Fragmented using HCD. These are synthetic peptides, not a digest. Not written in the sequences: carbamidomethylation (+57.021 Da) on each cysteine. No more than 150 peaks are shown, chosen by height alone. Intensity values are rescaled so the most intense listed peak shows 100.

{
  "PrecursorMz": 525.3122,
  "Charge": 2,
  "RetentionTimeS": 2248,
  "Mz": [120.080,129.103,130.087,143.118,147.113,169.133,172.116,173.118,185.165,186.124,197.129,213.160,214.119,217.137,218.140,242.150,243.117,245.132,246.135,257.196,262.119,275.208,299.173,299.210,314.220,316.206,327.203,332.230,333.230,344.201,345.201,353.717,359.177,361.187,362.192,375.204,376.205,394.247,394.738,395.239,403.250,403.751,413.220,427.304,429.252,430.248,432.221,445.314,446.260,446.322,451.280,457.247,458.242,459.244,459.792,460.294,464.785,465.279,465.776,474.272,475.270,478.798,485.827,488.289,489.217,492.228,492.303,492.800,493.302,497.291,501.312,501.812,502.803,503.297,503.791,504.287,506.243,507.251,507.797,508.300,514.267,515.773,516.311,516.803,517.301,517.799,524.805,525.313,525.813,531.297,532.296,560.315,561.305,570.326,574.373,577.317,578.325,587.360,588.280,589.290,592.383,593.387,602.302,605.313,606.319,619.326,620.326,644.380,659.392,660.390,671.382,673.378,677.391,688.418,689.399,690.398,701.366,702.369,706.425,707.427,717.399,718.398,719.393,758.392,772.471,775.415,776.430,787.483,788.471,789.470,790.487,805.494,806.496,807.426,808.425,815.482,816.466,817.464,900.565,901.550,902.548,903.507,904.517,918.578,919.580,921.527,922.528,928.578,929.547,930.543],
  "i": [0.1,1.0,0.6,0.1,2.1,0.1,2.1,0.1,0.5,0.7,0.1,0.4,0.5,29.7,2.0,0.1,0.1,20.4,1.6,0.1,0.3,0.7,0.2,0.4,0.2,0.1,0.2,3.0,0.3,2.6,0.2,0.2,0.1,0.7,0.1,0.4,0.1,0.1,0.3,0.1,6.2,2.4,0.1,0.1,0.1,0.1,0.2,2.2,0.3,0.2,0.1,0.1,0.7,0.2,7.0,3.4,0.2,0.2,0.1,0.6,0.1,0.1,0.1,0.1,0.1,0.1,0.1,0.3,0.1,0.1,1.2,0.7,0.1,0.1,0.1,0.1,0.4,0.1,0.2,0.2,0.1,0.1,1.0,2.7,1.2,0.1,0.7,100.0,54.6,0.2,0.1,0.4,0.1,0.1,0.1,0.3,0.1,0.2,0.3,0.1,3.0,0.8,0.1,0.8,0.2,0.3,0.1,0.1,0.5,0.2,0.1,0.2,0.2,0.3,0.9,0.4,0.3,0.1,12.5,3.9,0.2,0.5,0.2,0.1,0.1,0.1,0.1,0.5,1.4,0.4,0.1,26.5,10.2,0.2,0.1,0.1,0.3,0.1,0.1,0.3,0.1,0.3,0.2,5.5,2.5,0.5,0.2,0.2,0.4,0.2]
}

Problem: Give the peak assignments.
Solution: y1 at 147.11, y2 at 275.21, y3 at 332.23, y4 at 445.31, y5 at 592.38, y6 at 706.43, y6^2 at 353.72, y7 at 805.49, y7^2 at 403.25, y8 at 918.58, y8^2 at 459.79, b2 at 245.13, b3 at 344.20, b4 at 458.24, b5 at 605.31, b6 at 718.40, b7 at 775.42, b8 at 903.51, y1-H2O at 129.10, y1-NH3 at 130.09, y2-H2O at 257.20, y3-H2O at 314.22, y4-H2O at 427.30, y6-NH3 at 689.40, y7-NH3 at 788.47, y7-NH3^2 at 394.74, y8-NH3 at 901.55, y8-NH3^2 at 451.28, b5-NH3 at 588.28, b6-NH3 at 701.37, b7-NH3 at 758.39, a2 at 217.14, a3 at 316.21, a4 at 430.25, a5 at 577.32, a6 at 690.40, precursor-H2O^2 at 516.31, precursor-NH3^2 at 516.80, precursor^2 at 525.31, int LV-CO at 185.17, int GK at 186.12, int LV at 213.16, int VN at 214.12, int NF at 262.12, int LGK at 299.21, int LVN at 327.20, int VNF at 361.19, int NFL at 375.20, int LVNF at 474.27, F immonium at 120.08, a2 isotope at 218.14, b2 isotope at 246.14, y3 isotope at 333.23, b3 isotope at 345.20, int VNF isotope at 362.19, int NFL isotope at 376.21, y7-NH3^2 isotope at 395.24, y7^2 isotope at 403.75, b4 isotope at 459.24, y8^2 isotope at 460.29, precursor-NH3^2 isotope at 517.30, precursor-NH3^2 2nd isotope at 517.80, precursor^2 isotope at 525.81, a5 isotope at 578.33, y5 isotope at 593.39, b5 isotope at 606.32, b6-NH3 isotope at 702.37, y6 isotope at 707.43, y7-NH3 isotope at 789.47, y7 isotope at 806.50, y8-NH3 isotope at 902.55, b8 isotope at 904.52, y8 isotope at 919.58

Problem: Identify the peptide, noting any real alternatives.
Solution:
* MLVNFLGKK 0.99

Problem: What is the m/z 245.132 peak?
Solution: The ion b2 accounts for m/z 245.132: the first 2 residues (ML), charge 1+.

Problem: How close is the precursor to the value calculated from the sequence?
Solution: Compared with the calculated m/z (525.3124), the error amounts to -0.5 ppm.

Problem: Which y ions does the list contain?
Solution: y1, y2, y3, y4, y5, y6, y7 and y8.

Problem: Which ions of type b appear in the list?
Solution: b2, b3, b4, b5, b6, b7 and b8.